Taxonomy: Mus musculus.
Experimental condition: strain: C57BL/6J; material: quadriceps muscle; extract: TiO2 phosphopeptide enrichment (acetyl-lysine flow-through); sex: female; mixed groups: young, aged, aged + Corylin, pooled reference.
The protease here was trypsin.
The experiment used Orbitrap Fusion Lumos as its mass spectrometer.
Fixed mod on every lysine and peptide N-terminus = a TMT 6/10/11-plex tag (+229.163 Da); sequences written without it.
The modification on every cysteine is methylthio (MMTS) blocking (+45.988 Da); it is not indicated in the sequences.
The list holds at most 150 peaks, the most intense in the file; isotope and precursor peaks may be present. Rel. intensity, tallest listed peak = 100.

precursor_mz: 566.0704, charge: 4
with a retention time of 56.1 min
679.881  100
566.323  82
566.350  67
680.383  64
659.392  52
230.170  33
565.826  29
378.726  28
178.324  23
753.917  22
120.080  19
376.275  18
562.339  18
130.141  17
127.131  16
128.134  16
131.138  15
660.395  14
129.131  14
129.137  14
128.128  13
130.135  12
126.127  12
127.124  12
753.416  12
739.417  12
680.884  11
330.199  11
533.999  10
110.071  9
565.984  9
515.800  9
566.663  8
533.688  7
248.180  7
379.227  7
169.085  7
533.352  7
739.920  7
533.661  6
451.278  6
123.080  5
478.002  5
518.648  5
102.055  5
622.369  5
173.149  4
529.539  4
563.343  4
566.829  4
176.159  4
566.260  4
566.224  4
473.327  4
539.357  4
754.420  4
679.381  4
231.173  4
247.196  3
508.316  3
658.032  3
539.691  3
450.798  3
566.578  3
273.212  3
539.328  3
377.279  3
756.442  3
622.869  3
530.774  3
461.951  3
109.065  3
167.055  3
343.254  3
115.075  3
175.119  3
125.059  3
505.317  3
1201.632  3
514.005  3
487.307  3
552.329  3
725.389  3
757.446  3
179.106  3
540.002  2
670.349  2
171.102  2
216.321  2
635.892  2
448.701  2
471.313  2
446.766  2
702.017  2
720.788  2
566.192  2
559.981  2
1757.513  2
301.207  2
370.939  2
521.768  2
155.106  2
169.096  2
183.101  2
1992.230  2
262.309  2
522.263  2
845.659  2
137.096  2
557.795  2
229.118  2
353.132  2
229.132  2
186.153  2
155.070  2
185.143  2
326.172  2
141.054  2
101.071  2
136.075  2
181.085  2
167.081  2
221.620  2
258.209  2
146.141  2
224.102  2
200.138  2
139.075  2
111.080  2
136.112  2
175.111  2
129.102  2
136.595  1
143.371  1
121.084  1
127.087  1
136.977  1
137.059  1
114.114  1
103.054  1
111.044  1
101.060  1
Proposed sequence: ALEKDDLDFPPGEK
P(correct): 99%
Competing matches: n/a
PTMs: only the fixed ones; Chemical formula: C94[13C]12H168N19[15N]3O31; Intensity explained: 53%; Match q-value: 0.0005; Source protein: SH3 and cysteine-rich domain-containing protein 3 (Stac3, Q8BZ71); Location: 256-269; Organism: Mus musculus; Residues the ladder does not order: L2-K4, D6-L7
Peak labels: 102.055 [Imm-E] | 120.080 [Imm-F] | 121.084 [Imm-F isotope] | 126.127 [reporter] | 127.124 [reporter] | 127.131 [reporter] | 128.128 [reporter] | 128.134 [reporter] | 129.131 [reporter] | 129.137 [reporter] | 130.135 [reporter] | 130.141 [reporter] | 131.138 [reporter] | 229.118 [internal-DL] | 230.170 [tag ion] | 231.173 [tag ion isotope] | 273.212 [a1] | 301.207 [b1] | 330.199 [y4++] | 376.275 [y1] | 377.279 [y1 isotope] | 378.726 [y5++] | 379.227 [y5++ isotope] | 450.798 [b4++] | 487.307 [y2-H2O] | 505.317 [y2] | 508.316 [b5++] | 562.339 [y3] | 563.343 [y3 isotope] | 622.369 [b7++] | 622.869 [b7++ isotope] | 659.392 [y4] | 660.395 [y4 isotope] | 679.881 [b8++] | 680.383 [b8++ isotope] | 680.884 [b8++ 2nd isotope] | 739.417 [y5-NH3] | 753.416 [b9++] | 754.420 [prec+++] | 756.442 [y5] | 757.446 [y5 isotope]